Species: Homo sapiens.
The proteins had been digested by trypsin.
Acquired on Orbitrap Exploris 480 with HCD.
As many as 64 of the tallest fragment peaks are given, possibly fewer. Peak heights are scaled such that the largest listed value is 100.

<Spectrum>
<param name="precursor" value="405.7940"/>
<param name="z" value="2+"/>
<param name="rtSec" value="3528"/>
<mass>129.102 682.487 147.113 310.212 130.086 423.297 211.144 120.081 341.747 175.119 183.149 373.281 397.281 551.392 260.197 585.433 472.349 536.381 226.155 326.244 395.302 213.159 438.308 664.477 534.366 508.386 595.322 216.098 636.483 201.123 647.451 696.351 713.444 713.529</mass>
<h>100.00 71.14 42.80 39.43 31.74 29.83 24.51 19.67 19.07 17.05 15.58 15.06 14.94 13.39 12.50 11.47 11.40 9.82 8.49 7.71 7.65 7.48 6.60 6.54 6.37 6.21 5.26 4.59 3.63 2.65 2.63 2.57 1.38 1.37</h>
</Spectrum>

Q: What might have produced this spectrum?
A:
#1 KPLVLLK (confident)

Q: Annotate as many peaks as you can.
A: 147.113 is y1, 260.197 is y2, 373.281 is y3, 472.349 is y4, 585.433 is y5, 682.487 is y6, 341.747 is y6^2, 226.155 is b2, 438.308 is b4, 551.392 is b5, 664.477 is b6, 129.102 is y1-H2O, 130.086 is y1-NH3, 211.144 is b4-NH3^2, 534.366 is b5-NH3, 647.451 is b6-NH3, 636.483 is a6, 397.281 is prec-NH3^2, 213.159 is int. LV, 310.212 is int. PLV, 326.244 is int. LVL, 423.297 is int. PLVL, 536.381 is int. PLVLL

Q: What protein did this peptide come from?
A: X-ray repair cross-complementing protein 6 (XRCC6, P12956), residues 351 to 357.

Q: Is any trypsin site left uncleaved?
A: No.